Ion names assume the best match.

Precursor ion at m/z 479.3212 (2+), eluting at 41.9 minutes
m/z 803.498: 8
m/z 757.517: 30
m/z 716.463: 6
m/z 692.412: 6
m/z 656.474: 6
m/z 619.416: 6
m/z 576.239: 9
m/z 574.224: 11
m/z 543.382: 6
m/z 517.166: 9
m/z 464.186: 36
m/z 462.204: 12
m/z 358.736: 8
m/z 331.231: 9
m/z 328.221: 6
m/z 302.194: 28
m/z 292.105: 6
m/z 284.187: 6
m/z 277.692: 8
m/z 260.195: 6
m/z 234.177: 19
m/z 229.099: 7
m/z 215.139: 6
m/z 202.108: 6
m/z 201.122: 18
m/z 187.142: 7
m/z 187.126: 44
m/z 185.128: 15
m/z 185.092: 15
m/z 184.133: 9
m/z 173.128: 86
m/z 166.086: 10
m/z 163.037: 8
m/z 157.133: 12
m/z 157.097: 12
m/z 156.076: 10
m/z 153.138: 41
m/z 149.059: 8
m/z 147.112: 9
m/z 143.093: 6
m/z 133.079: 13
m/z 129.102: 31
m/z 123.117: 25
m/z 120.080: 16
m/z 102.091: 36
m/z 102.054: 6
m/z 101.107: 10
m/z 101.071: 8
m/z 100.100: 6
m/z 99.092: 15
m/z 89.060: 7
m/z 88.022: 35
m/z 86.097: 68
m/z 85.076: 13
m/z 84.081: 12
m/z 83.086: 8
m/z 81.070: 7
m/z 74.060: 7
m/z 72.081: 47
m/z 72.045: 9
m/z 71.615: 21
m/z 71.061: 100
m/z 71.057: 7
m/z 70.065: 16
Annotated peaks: 147.112 is y1 +K; 260.195 is y2 +L; 331.231 is y3 +A; 543.382 is y5 +LV; 656.474 is y6 +L; 757.517 is y7 +T; 201.122 is b2 +TV; 129.102 is y1-H2O; 74.060 is a1; 173.128 is a2; 328.221 is TLL internal; 72.081 is imm. V; 84.081 is imm. K-NH3; 86.097 is imm. L/I; 101.107 is imm. K
Suggested sequence: TVTLLVALK 99%
Modified residues: none | Formula: C45H84N10O12 | Theoretical neutral mass: 956.6270 Da | Precursor error: +0.9 ppm | Intensity explained: 32% | Cleavages seen: 6 of 8 | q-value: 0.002 | Neutral mass: 956.628 Da | Stretches of unproven order: T1-V2, L5-V6

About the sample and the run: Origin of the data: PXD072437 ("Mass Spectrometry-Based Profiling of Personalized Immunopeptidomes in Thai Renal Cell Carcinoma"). Species of origin: Homo sapiens. Enzyme: none (no digestion step). Mass spectrometer: Q Exactive HF.